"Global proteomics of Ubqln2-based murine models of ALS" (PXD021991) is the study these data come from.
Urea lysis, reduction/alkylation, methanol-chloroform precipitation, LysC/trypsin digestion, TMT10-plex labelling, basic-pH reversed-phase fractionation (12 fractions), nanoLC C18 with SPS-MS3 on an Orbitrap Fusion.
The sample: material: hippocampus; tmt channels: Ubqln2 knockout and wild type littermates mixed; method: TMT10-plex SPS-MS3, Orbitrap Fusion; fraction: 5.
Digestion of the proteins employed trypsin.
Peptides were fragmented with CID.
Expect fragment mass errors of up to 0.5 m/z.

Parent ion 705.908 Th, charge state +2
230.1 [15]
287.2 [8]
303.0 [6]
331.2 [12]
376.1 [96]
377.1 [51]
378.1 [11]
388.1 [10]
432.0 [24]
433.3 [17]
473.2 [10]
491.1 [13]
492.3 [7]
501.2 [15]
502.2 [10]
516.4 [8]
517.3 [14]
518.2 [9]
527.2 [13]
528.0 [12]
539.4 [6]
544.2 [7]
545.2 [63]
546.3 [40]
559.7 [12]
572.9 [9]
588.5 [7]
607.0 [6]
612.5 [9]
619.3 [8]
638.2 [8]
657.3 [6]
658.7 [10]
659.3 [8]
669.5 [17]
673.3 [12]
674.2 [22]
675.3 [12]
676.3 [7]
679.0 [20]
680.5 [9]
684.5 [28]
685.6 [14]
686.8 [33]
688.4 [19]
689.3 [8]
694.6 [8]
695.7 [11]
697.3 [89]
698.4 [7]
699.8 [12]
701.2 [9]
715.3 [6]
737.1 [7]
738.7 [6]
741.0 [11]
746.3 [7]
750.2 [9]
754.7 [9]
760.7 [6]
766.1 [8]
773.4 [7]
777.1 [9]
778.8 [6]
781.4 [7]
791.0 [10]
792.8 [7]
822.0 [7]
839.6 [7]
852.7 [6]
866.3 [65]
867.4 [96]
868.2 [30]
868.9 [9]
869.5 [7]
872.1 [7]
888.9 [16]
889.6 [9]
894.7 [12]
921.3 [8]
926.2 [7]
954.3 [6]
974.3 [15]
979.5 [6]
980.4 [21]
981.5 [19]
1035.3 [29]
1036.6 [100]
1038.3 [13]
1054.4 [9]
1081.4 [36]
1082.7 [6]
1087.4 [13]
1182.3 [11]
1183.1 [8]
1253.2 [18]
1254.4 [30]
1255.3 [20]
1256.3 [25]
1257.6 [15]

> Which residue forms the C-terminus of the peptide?
It is lysine (K).

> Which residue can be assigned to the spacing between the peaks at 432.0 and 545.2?
Peak-to-peak difference 113.2; matches leucine or isoleucine (L/I), residue mass 113.1.

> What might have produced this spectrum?
* (+229.16)-TTLPMFDK(+229.16): strong

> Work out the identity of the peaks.
376.1 (y(1)); 866.3 (y(5)); 545.2 (b(3)); 1035.3 (b(7)); 432.0 (b(2)); 527.2 (b(3)-18); 491.1 (y(2)); 331.2 (b(1)); 473.2 (y(2)-18); 638.2 (y(3)); 773.4 (b(5)); 979.5 (y(6)); 303.0 (a(1))